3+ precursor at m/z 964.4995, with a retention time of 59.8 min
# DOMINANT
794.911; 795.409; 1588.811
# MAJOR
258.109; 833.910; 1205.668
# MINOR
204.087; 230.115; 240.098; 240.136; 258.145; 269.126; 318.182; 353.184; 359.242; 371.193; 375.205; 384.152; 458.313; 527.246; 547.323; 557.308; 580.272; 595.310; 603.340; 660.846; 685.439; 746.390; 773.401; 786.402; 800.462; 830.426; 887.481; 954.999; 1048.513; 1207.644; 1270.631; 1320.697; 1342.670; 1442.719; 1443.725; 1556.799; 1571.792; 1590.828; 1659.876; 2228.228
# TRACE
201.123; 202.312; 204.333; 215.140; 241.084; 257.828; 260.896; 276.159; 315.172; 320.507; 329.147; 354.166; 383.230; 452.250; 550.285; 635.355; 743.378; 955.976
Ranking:
  LGSLGFLSTGDALAPGNNGYK[Carboxymethyl]DQVVALR, 0.35
  something unlisted, 0.65
Observed mass: 2890.477 Da
Marked peaks: {"240.136": "b3-18", "258.145": "b3", "269.126": "internal-PGN", "318.182": "internal-LGF", "359.242": "y3", "371.193": "internal-DALA", "458.313": "y4", "557.308": "b6-18", "595.310": "y10-17^2", "660.846": "y11^2", "685.439": "y6", "746.390": "y13^2", "786.402": "y14-17^2", "794.911": "y14^2", "795.409": "y14^2+i", "800.462": "y7", "830.426": "y15^2", "1048.513": "b11", "1320.697": "y11", "1571.792": "b17", "1588.811": "y14", "1659.876": "y15"}

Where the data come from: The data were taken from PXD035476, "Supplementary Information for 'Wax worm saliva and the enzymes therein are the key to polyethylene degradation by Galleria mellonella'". Taxon: Galleria mellonella. Conditions of this sample: material: saliva; time: larva; medium: beeswax. Enzymatic digestion was performed using trypsin. Spectra from Q Exactive HF.